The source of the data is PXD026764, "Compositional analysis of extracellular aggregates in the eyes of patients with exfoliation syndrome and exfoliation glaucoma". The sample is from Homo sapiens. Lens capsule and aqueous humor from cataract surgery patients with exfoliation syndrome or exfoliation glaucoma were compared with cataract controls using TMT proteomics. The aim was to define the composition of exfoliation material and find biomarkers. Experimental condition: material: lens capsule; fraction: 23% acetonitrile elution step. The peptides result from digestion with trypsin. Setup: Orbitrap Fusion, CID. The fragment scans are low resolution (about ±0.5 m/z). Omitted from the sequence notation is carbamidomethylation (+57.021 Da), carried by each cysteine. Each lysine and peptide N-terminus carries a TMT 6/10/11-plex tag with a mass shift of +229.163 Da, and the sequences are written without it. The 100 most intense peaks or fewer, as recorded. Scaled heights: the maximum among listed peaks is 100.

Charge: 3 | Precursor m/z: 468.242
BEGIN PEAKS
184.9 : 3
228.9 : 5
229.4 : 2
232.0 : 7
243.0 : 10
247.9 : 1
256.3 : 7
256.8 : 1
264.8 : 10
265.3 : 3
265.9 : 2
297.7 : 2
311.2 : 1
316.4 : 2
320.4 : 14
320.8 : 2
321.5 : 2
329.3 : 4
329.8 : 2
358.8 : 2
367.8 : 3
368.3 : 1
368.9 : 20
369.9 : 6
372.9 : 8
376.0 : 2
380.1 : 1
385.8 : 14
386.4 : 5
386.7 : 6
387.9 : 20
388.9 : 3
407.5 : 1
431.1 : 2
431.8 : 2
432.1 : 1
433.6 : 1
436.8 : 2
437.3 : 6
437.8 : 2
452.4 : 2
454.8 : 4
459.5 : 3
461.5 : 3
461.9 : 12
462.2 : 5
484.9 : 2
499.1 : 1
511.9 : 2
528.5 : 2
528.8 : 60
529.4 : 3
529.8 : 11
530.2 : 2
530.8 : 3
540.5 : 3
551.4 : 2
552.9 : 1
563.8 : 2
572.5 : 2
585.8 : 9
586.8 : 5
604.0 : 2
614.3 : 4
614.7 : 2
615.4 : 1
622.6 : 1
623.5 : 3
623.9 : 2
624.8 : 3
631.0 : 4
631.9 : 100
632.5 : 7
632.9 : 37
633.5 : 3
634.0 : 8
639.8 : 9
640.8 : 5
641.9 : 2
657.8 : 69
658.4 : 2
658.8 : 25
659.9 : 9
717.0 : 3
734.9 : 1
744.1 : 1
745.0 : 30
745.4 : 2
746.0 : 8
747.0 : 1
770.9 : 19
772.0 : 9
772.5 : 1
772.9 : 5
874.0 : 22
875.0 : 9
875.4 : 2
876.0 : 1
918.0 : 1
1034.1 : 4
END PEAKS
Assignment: ASPFLECHGR (55%); or SAPFIECHGR (45%)
Precursor neutral mass: 1401.704 Da
Ions assigned, assuming the first: 243.0 (b3²⁺) | 264.8 (y4²⁺) | 320.4 (y5-H2O²⁺) | 329.3 (y5²⁺) | 368.9 (y3) | 372.9 (b5²⁺) | 385.8 (y6²⁺) | 387.9 (b2) | 388.9 (b2 M+1) | 459.5 (y7²⁺) | 461.9 (parent-H2O³⁺) | 528.8 (y4) | 551.4 (y9²⁺) | 585.8 (b8²⁺) | 631.9 (b4) | 639.8 (y5-H2O) | 657.8 (y5) | 745.0 (b5) | 770.9 (y6) | 772.0 (y6 M+1) | 874.0 (b6) | 875.0 (b6 M+1) | 1034.1 (b7)